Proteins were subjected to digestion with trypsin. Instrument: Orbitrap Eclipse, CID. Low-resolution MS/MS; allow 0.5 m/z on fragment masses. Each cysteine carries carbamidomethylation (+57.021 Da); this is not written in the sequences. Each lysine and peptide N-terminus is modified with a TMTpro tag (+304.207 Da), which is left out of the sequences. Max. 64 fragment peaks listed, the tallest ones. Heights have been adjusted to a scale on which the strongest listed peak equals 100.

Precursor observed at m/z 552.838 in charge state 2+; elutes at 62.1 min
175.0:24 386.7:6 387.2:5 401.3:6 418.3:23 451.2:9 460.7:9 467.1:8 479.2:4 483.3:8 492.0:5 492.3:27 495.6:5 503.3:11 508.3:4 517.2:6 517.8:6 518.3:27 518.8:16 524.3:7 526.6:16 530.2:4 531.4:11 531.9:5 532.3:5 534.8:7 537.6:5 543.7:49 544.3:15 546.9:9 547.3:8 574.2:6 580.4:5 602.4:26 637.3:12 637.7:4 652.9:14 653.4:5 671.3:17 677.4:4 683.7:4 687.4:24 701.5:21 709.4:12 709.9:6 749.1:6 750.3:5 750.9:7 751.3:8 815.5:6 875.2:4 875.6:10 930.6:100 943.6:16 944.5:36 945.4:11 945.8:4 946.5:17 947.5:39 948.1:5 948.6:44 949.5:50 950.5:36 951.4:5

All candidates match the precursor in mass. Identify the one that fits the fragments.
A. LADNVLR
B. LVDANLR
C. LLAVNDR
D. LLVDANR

The answer is C. Ion types: b and y; matched: 5 for A, 5 for B, 10 for C and 6 for D.

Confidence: confident, 99%
Assignments:
  175.0 y1
  387.2 y3-NH3
  418.3 b1
  503.3 y4
  531.4 b2
  543.7 parent-H2O²⁺
  574.2 y5
  602.4 b3
  687.4 y6
  701.5 b4
  815.5 b5
  930.6 b6